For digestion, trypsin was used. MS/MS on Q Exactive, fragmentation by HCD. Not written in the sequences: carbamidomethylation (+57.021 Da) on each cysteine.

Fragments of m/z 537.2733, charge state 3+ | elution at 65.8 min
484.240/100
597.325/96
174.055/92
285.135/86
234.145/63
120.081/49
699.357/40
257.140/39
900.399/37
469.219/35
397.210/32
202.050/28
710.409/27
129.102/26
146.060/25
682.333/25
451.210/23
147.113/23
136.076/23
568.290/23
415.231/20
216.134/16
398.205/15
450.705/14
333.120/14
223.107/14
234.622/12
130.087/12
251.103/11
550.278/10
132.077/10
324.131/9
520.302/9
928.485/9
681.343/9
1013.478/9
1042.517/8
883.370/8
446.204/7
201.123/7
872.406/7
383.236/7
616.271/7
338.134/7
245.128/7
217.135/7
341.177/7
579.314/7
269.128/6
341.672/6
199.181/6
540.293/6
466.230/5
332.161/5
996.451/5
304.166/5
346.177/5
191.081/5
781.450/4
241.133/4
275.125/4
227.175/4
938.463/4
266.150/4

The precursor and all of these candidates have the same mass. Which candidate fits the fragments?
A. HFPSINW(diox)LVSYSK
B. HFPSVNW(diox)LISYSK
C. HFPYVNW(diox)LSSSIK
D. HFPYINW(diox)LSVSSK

Choice B (HFPSVNW(diox)LISYSK).

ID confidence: probable, 90%
Annotated peaks: 120.081 is F immonium, 129.102 is y1-H2O, 130.087 is y1-NH3, 136.076 is Y immonium, 147.113 is y1, 199.181 is LI-CO internal, 201.123 is IS internal, 216.134 is y2-H2O, 217.135 is FP-CO internal, 223.107 is SY-CO internal, 227.175 is LI internal, 234.145 is y2, 245.128 is FP internal, 251.103 is SY internal, 257.140 is a2, 285.135 is b2, 304.166 is W(diox)L-CO internal, 332.161 is W(diox)L internal, 333.120 is NW(diox) internal, 338.134 is SYS internal, 341.672 is b6++, 397.210 is y3, 398.205 is PSVN internal, 446.204 is NW(diox)L internal, 450.705 is b7++, 451.210 is b4-H2O, 466.230 is y4-H2O, 469.219 is b4, 484.240 is y4, 540.293 is a5, 550.278 is b5-H2O, 568.290 is b5, 579.314 is y5-H2O, 597.325 is y5, 616.271 is PSVNW(diox) internal, 682.333 is b6, 710.409 is y6, 872.406 is a7, 883.370 is b7-NH3, 900.399 is b7, 928.485 is y7, 996.451 is b8-NH3, 1013.478 is b8, 1042.517 is y8